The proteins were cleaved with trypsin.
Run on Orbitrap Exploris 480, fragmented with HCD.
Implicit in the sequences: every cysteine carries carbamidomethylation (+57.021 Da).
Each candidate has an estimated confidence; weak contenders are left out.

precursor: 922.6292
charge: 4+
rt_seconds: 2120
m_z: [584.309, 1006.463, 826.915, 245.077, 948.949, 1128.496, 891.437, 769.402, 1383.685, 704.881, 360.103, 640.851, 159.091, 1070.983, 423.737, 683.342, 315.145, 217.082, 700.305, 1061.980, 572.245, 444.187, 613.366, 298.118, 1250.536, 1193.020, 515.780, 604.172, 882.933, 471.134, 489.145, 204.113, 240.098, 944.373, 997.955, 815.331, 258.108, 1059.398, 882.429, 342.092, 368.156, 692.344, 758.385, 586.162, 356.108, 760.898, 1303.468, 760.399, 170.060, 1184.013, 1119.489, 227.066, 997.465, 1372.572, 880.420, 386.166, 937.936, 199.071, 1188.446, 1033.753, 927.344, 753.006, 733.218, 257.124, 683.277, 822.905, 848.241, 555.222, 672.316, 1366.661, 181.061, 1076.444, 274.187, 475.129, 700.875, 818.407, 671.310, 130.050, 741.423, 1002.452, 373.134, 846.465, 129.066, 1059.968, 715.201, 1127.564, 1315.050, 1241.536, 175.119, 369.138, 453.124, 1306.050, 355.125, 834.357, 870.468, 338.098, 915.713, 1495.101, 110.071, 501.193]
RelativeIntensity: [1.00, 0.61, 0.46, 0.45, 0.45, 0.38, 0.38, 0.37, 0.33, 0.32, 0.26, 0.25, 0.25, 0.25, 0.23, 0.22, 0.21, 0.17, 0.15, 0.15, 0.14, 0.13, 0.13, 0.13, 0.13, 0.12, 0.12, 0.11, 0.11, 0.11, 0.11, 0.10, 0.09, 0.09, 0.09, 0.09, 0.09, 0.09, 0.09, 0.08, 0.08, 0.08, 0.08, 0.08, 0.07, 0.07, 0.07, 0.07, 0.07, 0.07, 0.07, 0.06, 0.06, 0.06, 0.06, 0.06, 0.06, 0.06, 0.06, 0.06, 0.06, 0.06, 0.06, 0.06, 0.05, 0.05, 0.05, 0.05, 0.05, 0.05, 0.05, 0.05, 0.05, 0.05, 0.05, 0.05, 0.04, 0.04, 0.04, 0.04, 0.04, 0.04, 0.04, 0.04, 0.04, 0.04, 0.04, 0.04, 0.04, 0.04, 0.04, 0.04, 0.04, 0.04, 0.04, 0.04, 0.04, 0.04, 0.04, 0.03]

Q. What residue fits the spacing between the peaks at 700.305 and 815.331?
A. The residue mass of aspartate (D) is 115.027, which matches the gap of 115.026.

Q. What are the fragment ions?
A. 846.465 [y7+], 423.737 [y7++], 584.309 [y10++ +PSH], 640.851 [y11++ +I], 704.881 [y12++ +Q], 769.402 [y13++ +E], 826.915 [y14++ +D], 891.437 [y15++ +E], 948.949 [y16++ +D], 1006.463 [y17++ +D], 671.310 [y17+++], 1070.983 [y18++ +E], 1128.496 [y19++ +D], 1193.020 [y20++ +E], 1250.536 [y21++ +D], 1315.050 [y22++ +E], 1372.572 [y23++ +D], 315.145 [b2+ +WQ], 444.187 [b3+ +E], 572.245 [b4+ +Q], 700.305 [b5+ +Q], 815.331 [b6+ +D], 944.373 [b7+ +E], 1059.398 [b8+ +D], 1188.446 [b9+ +E], 1303.468 [b10+ +D], 760.399 [y13-H2O++], 818.407 [y14-NH3++], 882.429 [y15-H2O++], 997.465 [y17-H2O++], 997.955 [y17-NH3++], 1061.980 [y18-H2O++], 1119.489 [y19-H2O++], 1184.013 [y20-H2O++], 1241.536 [y21-H2O++], 1306.050 [y22-H2O++], 298.118 [b2-NH3+], 555.222 [b4-NH3+], 683.277 [b5-NH3+], 927.344 [b7-NH3+], 217.082 [internal-DE-CO], 227.066 [internal-DE-H2O], 240.098 [internal-QE-H2O], 245.077 [internal-DE], 257.124 [internal-QQ], 258.108 [internal-QE], 342.092 [internal-DED-H2O], 355.125 [internal-QDE-H2O], 360.103 [internal-DED], 368.156 [internal-QEQ-H2O], 373.134 [internal-QDE], 386.166 [internal-QEQ], 475.129 [internal-DEDD], 489.145 [internal-DEDE], 501.193 [internal-EQQD], 110.071 [imm(H)], 159.091 [imm(W)], 760.898 [y13-H2O++ isotope], 882.933 [y15-H2O++ isotope]

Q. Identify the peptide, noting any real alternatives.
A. WQEQQDEDEDEDEDDEDEQIPSHPPRRPSH, 0.99

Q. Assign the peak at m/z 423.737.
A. m/z 423.737 is labelled y7++, which refers to the last 7 residues (PPRRPSH), charge 2+.